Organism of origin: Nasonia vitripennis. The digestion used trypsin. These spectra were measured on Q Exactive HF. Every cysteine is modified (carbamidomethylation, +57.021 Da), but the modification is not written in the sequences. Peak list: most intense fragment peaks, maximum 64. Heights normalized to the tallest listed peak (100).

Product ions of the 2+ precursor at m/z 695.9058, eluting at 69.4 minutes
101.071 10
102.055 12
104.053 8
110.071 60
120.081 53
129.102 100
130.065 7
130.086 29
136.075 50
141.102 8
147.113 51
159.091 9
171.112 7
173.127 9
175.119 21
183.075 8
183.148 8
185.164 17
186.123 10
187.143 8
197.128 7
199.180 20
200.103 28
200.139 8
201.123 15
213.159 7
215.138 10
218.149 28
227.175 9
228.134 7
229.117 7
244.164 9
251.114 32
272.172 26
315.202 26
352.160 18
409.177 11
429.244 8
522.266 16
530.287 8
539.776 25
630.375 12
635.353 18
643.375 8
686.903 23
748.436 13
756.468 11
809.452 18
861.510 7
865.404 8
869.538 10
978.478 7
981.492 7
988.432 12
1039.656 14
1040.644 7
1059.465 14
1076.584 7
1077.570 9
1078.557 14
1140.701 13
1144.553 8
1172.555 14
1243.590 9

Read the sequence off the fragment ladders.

The precursor, m/z 695.9058 with charge state 2+, has neutral mass 1389.797 Da.

From the C-terminus, the y series, with water plus one proton (19.018) as its origin:
y1 147.113: +128.095 = K
y2 218.149: +71.036 = A
y3 315.202: +97.053 = P
y4 429.244: +114.042 = N
y5 530.287: +101.043 = T
y6 643.375: +113.088 = L/I
y7 756.468: +113.093 = L/I
y8 869.538: +113.070 = L/I
y10 1039.656: +170.118 = a gap that may be A + V, or G + L/I (this step gives no order)
y11 1140.701: +101.045 = T
Subtract the last y ion from the whole peptide (MH+): 250.10 = a gap that may be S + Y (this step gives no order)

b ladder, starting at 1.007 for a proton, read from the N-terminus:
b2 251.114: +250.107 = a gap that may be S + Y (this step gives no order)
b3 352.160: +101.046 = T
b4 409.177: +57.017 = G
b5 522.266: +113.089 = L/I
b6 635.353: +113.087 = L/I
b7 748.436: +113.083 = L/I
b8 861.510: +113.074 = L/I

From these steps alone: [gap 250.107]TGLLLLTNPAK. Mass does not tell L from I, so L stands for either.

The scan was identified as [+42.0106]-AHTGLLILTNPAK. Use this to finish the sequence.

[+42.0106]-AH accounts for the 250.107 gap (calc. 250.107).
Calculated mass 1389.798 Da; observed 1389.797 Da.

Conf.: 0.99
Ions assigned: 110.071: imm H | 129.102: y(1)-H2O | 130.086: y(1)-NH3 | 147.113: y(1) | 171.112: int GL | 187.143: int LT-CO | 197.128: int LT-H2O | 199.180: int LL-CO | 200.139: y(2)-H2O | 201.123: y(2)-NH3 | 215.138: int LT | 218.149: y(2) | 227.175: int LL | 251.114: b(2) | 315.202: y(3) | 352.160: b(3) | 409.177: b(4) | 429.244: y(4) | 522.266: b(5) | 530.287: y(5) | 630.375: y(12)-H2O 2+ | 635.353: b(6) | 643.375: y(6) | 686.903: precursor-H2O 2+ | 748.436: b(7) | 756.468: y(7) | 861.510: b(8) | 869.538: y(8) | 1039.656: y(10) | 1140.701: y(11)